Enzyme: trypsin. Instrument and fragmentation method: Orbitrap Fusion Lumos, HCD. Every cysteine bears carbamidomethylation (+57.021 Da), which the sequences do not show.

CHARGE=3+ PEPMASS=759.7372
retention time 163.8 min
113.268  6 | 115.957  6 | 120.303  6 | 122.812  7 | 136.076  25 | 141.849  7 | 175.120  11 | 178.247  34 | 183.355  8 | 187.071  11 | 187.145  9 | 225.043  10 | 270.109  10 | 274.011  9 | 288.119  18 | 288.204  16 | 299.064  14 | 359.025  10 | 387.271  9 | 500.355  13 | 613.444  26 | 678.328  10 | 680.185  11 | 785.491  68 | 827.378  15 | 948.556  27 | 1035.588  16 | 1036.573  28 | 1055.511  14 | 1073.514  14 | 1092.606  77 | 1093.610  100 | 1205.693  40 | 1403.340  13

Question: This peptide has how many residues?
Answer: The peptide is 21 residues long.

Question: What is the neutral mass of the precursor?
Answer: 2276.190 Da, the result of (m/z minus 1.00728) times 3.

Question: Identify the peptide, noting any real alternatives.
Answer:
* GETLEDTVQVLGSYGDILVLR: 99%

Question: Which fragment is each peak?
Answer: {"Y immonium": 136.076, "y1": 175.120, "b2": 187.071, "b3-H2O": 270.109, "b3": 288.119, "y2": 288.204, "y3": 387.271, "y4": 500.355, "y5": 613.444, "y7": 785.491, "b8-H2O": 827.378, "y8": 948.556, "y9": 1035.588, "y10": 1092.606, "y10 iso1": 1093.610, "y11": 1205.693}